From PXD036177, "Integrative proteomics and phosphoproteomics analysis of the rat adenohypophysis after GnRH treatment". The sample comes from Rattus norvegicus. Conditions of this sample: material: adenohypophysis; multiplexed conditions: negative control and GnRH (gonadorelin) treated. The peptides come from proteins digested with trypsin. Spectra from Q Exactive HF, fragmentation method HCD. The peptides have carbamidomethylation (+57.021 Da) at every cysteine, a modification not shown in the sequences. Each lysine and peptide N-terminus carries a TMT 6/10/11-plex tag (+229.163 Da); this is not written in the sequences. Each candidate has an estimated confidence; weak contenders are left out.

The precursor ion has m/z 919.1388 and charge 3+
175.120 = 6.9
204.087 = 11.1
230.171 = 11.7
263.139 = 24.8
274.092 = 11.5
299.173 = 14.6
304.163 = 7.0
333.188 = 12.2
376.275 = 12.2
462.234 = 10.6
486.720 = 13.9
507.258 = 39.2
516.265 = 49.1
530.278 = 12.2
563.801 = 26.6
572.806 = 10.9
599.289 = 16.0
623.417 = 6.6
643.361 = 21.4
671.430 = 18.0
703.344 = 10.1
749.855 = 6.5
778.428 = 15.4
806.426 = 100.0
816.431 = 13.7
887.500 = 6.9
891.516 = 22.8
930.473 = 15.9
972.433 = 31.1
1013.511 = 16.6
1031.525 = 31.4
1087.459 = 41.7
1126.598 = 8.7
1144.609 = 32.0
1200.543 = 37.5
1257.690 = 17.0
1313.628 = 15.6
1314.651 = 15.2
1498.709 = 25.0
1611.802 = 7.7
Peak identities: 175.12 y1 +R | 333.19 y3 +AS | 462.23 y4 +E | 599.29 y5 +H | 972.43 y9 | 486.72 y9²⁺ | 1087.46 y10 +D | 1200.54 y11 +L | 1313.63 y12 +L | 1498.71 y14 +GQ | 749.86 y14²⁺ | 1611.80 y15 +I | 703.34 b4 | 816.43 b5 +L | 930.47 b6 +N | 1031.53 b7 +T | 1144.61 b8 +L | 1257.69 b9 +I | 1013.51 b7-H2O | 1126.60 b8-H2O | 299.17 internal IGQ | 230.17 cleaved tag
Peptide call: EQESLNTLIGQLLDGGCVHEASR
Match confidence: near certain, 99%
Lower-ranked matches: -
Calculated monoisotopic mass: 2754.3809 Da
Cleavages seen: 14 of 22
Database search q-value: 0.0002
Organism: Rattus norvegicus
Order taken from the database: E1-S4, G10-Q11, G15-V18, A21-S22